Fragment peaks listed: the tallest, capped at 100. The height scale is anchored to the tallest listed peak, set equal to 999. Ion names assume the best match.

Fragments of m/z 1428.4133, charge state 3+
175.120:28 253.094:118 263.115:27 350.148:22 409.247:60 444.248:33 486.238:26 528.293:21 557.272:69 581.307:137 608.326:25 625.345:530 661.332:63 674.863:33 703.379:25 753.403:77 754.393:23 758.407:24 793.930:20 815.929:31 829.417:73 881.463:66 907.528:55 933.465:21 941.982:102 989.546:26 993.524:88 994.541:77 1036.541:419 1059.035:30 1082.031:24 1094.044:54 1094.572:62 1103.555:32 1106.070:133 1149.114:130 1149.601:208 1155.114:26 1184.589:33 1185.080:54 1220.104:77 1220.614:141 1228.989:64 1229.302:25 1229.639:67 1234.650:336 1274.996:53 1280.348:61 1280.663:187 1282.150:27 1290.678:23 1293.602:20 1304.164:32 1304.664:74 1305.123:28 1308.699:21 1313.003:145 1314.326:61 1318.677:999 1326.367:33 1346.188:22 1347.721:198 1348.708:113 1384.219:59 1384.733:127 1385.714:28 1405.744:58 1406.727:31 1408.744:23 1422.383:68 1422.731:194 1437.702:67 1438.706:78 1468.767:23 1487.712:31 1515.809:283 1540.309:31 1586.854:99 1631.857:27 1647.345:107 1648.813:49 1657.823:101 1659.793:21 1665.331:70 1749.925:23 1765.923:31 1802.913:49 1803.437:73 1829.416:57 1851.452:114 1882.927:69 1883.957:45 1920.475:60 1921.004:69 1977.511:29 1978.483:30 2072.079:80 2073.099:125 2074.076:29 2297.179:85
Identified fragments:
y1: 175.120
int. DHP: 350.148
int. PPTL: 409.247
b4: 444.248
int. PPQY: 486.238
y4: 528.293
int. PPQYA: 557.272
b5: 581.307
y5-NH3: 608.326
y5: 625.345
b6-NH3: 661.332
y6: 753.403
y13++: 758.407
y14++: 793.930
y7: 881.463
b9: 989.546
b17++: 993.524
y8: 994.541
y18++: 1036.541
b19++: 1106.070
y20++: 1149.114
y34+++: 1318.677
y11: 1347.721
b23++: 1348.708
b24++: 1384.219
b24++ isotope: 1384.733
precursor-NH3+++: 1422.383
y13: 1515.809
y14: 1586.854
y28++: 1647.345
y15: 1749.925
y31++: 1802.913
y32++: 1851.452
y34++: 1977.511
y18: 2072.079
y18 isotope: 2073.099
y20: 2297.179
ID: KLSDHPPTLPLQQHQHQPQPPQYAPAPQQLQQPPQQR selected as M+1 (90%)
Elemental formula: C190H293N59O55
Calculated mass: 4281.1944 Da
Intensity explained: 55%
From protein: GRB2-related adapter protein 2 (GRAP2, O75791)
Location: 185-221
Species: Homo sapiens
Precursor neutral mass: 4282.218 Da (M+1 peak)

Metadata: The sample is from Homo sapiens. Digestion enzyme: trypsin. Precursors were fragmented using HCD.